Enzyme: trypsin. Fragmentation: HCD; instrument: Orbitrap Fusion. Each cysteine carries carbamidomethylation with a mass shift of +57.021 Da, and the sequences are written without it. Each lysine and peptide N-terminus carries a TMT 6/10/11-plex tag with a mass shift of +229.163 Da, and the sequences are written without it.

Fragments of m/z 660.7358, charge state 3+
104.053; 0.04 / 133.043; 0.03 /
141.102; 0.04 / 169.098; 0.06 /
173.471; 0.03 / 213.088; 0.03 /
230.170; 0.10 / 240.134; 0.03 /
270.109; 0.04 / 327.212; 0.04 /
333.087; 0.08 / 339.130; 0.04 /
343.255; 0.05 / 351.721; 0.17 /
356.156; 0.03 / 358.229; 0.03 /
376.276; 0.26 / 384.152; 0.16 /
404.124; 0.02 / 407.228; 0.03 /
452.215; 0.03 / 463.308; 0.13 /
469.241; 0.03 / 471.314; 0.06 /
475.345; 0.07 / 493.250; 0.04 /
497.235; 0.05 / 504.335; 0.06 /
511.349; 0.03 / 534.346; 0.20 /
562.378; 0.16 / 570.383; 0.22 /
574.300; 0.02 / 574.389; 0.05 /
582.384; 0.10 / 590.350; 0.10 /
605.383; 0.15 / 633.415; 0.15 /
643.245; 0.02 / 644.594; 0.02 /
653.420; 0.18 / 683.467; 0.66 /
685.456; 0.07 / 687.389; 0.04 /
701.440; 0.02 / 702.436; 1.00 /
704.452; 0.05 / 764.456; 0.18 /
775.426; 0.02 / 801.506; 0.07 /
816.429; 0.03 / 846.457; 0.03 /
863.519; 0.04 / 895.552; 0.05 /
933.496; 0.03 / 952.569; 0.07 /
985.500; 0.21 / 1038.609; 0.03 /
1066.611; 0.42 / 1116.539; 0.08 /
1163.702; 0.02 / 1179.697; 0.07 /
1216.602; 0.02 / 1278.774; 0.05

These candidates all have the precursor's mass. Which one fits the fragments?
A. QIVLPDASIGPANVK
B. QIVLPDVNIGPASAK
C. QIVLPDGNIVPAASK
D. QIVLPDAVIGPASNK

Answer: C

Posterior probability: 0.99
Peak labels: 702.436 y5, 683.467 b4, 1066.611 b8, 376.276 y1, 570.383 b3, 534.346 y3, 351.721 y5++, 384.152 internal-PDGN, 605.383 y4, 463.308 y2, 230.170 tag ion, 801.506 y6, 952.569 b7, 1179.697 b9, 169.098 internal-PA, 471.314 b2, 497.235 internal-PDGNI, 1278.774 b10, 895.552 b6, 141.102 internal-PA-CO, 270.109 internal-PDG, 213.088 internal-PD, 240.134 internal-PAA, 358.229 b1